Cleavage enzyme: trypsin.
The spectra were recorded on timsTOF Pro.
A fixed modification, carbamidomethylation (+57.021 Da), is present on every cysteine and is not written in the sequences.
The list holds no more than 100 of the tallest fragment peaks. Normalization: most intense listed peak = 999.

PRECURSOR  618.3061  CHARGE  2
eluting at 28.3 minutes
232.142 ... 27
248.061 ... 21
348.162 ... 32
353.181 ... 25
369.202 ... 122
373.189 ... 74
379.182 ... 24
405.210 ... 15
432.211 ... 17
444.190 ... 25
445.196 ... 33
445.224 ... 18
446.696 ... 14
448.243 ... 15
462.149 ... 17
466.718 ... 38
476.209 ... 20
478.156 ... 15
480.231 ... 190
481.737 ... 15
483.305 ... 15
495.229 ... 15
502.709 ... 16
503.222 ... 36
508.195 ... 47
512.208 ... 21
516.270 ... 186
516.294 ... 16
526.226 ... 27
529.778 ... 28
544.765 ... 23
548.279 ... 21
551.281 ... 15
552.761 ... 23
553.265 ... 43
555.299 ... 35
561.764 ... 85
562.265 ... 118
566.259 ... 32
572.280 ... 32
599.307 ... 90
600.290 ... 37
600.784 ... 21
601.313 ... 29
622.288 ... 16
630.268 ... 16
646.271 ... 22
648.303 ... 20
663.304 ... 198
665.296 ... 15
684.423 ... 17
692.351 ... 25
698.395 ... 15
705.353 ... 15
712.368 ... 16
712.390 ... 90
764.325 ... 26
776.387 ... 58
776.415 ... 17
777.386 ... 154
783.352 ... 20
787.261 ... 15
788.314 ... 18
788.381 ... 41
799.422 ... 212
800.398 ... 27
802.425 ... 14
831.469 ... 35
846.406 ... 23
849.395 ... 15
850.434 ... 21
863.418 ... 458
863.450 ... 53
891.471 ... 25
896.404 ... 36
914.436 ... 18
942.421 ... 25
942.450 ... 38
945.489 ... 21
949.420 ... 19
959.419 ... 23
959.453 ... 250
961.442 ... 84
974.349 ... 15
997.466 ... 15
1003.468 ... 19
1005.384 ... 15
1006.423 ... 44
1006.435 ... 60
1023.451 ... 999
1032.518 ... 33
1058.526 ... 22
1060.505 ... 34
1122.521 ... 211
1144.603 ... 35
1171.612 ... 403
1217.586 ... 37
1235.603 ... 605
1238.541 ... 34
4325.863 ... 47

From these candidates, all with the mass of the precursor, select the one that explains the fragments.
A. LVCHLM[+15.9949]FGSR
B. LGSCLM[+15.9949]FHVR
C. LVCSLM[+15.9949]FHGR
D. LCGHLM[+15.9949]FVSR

Best fit: C
The number of matched b and y ions is 6 for A, 4 for B, 11 for C and 2 for D.

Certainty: 0.99
Fragment ions:
y8: 1023.45
prec: 1235.60
y7: 863.42
y8-CH4SO: 959.45
y7-CH4SO: 799.42
y9: 1122.52
y5: 663.30
y4: 516.27
y3: 369.20
y9 2+ 13C: 562.27
y5-CH4SO: 599.31
y6-CH4SO: 712.39
y9 2+: 561.76
b3: 373.19
y6: 776.39
y8-NH3: 1006.42
y8-H2O 2+: 503.22
b5-H2O: 555.30
internal-SLM[+15.9949]: 348.16
y2: 232.14
y7-NH3: 846.41
y9-H2O 2+: 552.76
y5-NH3: 646.27
y9-CH4SO: 1058.53
y7 2+: 432.21
internal-SLM[+15.9949]F: 495.23
b7-H2O: 849.40